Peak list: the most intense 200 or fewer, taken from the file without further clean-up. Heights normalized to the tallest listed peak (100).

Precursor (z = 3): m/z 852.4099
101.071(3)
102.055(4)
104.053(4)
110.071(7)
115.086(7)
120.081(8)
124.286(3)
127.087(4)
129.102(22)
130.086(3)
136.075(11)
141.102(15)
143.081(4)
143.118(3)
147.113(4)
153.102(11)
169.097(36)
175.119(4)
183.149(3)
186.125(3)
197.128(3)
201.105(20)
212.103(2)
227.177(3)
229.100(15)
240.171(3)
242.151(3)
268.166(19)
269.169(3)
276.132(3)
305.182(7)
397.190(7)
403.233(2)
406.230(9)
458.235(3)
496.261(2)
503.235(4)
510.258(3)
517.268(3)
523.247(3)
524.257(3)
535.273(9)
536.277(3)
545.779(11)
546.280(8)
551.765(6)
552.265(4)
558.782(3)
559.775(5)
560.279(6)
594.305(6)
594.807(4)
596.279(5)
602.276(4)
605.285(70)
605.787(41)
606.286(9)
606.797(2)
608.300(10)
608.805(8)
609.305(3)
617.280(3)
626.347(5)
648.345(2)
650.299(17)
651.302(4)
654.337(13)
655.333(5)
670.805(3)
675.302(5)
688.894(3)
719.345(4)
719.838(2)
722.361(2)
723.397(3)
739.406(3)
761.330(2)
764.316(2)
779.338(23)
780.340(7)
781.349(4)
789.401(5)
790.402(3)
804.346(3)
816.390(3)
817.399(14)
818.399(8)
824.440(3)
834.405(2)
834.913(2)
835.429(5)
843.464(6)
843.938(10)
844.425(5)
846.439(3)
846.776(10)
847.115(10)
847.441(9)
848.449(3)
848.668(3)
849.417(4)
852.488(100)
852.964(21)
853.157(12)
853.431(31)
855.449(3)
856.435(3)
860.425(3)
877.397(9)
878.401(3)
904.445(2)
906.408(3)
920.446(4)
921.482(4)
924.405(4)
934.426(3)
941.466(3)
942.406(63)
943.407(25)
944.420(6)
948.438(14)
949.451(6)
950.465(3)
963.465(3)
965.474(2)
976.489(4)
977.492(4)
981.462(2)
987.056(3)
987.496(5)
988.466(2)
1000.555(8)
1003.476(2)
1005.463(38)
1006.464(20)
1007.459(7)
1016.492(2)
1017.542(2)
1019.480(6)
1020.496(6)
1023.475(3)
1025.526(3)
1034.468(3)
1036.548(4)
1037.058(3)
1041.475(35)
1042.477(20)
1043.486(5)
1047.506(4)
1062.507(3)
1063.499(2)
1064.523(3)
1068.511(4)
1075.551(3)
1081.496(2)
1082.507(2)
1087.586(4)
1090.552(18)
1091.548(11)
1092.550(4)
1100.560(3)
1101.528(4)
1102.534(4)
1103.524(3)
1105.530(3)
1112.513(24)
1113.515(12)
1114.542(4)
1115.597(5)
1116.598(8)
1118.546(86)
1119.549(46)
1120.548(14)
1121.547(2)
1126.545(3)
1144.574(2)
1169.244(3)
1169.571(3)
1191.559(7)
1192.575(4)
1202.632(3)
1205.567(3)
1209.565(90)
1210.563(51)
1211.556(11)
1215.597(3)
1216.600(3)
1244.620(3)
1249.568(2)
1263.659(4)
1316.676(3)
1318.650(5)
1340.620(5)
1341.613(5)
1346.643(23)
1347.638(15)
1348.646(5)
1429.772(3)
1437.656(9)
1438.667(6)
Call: AAVFQHYMGLPMPAVYEDETGTK
Chance of being right: 90%
Not ruled out: none close
Backbone bonds with an ion: 18 of 22
Measured neutral mass: 2554.208 Da
Order not fixed by the main ion series: F4-H6, G21-T22
Ions assigned: 101.07 immonium Q, 102.06 immonium E, 104.05 immonium M, 110.07 immonium H, 115.09 a2, 120.08 immonium F, 129.10 y1-H2O, 130.09 y1-NH3, 136.08 immonium Y, 141.10 PA-CO internal, 143.08 b2, 147.11 y1, 169.10 PA internal, 201.11 PM-CO internal, 229.10 PM internal, 242.15 b3, 268.17 GLP internal, 269.17 GLP internal isotope, 276.13 FQ internal, 305.18 y3, 397.19 PMPA internal, 406.23 y4, 496.26 PMPAV internal, 503.24 b9++, 535.27 y5, 536.28 y5 isotope, 559.78 b10++, 560.28 b10++ isotope, 596.28 y11-H2O++, 605.29 y11++, 605.79 y11++ isotope, 606.29 y11++ 2nd isotope, 608.30 b11++, 608.81 b11++ isotope, 609.31 b11++ 2nd isotope, 650.30 y6, 651.30 y6 isotope, 654.34 b6, 670.81 y12++, 675.30 PAVYED internal, 761.33 y7-H2O, 779.34 y7, 780.34 y7 isotope, 781.35 y7 2nd isotope, 789.40 a7, 790.40 a7 isotope, 817.40 b7, 818.40 b7 isotope, 920.45 a8, 942.41 y8, 943.41 y8 isotope, 948.44 b8, 1005.46 b9, 1006.46 b9 isotope, 1007.46 b9 2nd isotope, 1041.48 y9, 1042.48 y9 isotope, 1043.49 y9 2nd isotope, 1090.55 a10, 1091.55 a10 isotope, 1092.55 a10 2nd isotope, 1101.53 b10-NH3, 1102.53 b10-NH3 isotope, 1112.51 y10, 1113.52 y10 isotope, 1118.55 b10, 1119.55 b10 isotope, 1120.55 b10 2nd isotope, 1121.55 b10 3rd isotope, 1191.56 y11-H2O, 1209.57 y11, 1210.56 y11 isotope, 1211.56 y11 2nd isotope, 1215.60 b11, 1216.60 b11 isotope, 1318.65 a12, 1346.64 b12, 1347.64 b12 isotope, 1348.65 b12 2nd isotope, 1437.66 y13, 1438.67 y13 isotope

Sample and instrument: The sample was sourced from Akkermansia muciniphila ATCC BAA-835. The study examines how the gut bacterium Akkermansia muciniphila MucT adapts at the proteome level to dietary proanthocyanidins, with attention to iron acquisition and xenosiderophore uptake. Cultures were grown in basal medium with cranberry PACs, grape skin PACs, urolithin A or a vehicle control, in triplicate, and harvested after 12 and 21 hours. Sample details: strain: MucT (ATCC BAA-835); material: cells; medium: basal medium; treatment: vehicle control; time: 12 h. Proteins were proteolysed with trypsin. Acquisition details: instrument Orbitrap Exploris 480, fragmentation HCD.